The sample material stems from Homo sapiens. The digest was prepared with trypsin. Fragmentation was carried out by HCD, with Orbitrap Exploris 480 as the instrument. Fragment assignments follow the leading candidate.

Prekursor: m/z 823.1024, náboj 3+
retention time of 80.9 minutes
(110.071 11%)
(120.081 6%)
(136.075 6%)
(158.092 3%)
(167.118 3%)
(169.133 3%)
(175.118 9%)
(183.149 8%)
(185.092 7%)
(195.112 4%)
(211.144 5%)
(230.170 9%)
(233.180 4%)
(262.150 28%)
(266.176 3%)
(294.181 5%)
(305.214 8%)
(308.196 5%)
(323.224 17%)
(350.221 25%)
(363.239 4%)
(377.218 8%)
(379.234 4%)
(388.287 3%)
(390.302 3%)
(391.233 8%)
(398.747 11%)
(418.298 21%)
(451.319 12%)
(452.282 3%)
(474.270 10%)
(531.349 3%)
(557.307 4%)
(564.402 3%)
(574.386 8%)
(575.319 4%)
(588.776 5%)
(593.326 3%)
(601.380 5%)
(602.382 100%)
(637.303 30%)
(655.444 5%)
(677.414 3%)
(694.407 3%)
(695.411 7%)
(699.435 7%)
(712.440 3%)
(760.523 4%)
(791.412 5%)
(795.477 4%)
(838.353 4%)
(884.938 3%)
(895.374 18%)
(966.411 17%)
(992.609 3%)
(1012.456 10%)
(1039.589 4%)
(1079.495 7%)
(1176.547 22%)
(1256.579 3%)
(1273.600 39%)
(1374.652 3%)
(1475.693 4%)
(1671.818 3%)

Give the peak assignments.
175.118 → y1
262.150 → y2
838.353 → y8
895.374 → y9
966.411 → y10
1079.495 → y11
1176.547 → y12
588.776 → y12^2
1273.600 → y13
637.303 → y13^2
1374.652 → y14
1475.693 → y15
1671.818 → y17
884.938 → y18^2
418.298 → b1
531.349 → b2
602.382 → b3
699.435 → b4
992.609 → b7
158.092 → y1-17
1256.579 → y13-17
390.302 → a1
574.386 → a3
167.118 → internal-PP-28
183.149 → internal-PL-28
185.092 → internal-P(ox)A
195.112 → internal-PP
211.144 → internal-PL
294.181 → internal-PPV
308.196 → internal-PPL
379.234 → internal-PPLA
391.233 → internal-PPPV
575.319 → internal-P(ox)APPPV
593.326 → internal-PPPVTT
305.214 → whole tag

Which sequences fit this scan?
(tmtpro)-LP(ox)APPPVTTPPLAGGSSTEDSR 90%